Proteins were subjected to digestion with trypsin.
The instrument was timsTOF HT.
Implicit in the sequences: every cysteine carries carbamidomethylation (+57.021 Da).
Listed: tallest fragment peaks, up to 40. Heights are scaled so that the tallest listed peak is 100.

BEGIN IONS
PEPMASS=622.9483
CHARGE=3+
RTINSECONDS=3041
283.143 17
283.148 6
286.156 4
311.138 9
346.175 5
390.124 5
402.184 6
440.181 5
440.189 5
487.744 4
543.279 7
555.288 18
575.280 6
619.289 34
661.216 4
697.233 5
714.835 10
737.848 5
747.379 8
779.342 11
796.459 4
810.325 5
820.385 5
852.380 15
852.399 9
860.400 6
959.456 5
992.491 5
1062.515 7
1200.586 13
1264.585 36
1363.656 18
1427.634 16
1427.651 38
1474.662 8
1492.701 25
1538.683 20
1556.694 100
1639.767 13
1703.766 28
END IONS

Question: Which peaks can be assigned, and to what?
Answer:
m/z 283.143: a2
m/z 311.138: b2
m/z 440.181: b3
m/z 543.279: y10-CH4SO++
m/z 555.288: y5-CH4SO
m/z 575.280: y10++
m/z 619.289: y5
m/z 747.379: y6
m/z 820.385: y14-CH4SO++
m/z 852.380: y14++
m/z 1062.515: y9
m/z 1200.586: y11-CH4SO
m/z 1264.585: y11
m/z 1363.656: y12-CH4SO
m/z 1427.651: y12
m/z 1474.662: b12
m/z 1492.701: y13-CH4SO
m/z 1538.683: y13-H2O
m/z 1556.694: y13
m/z 1639.767: y14-CH4SO
m/z 1703.766: y14

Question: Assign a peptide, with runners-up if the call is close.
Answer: YFEYDSSDLKPEAM[Oxidation]R 0.95

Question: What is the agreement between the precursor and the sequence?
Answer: Error +4.8 ppm vs. calculated m/z 622.9453.

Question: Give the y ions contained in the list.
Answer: y5, y6, y9, y10, y11, y12, y13 and y14.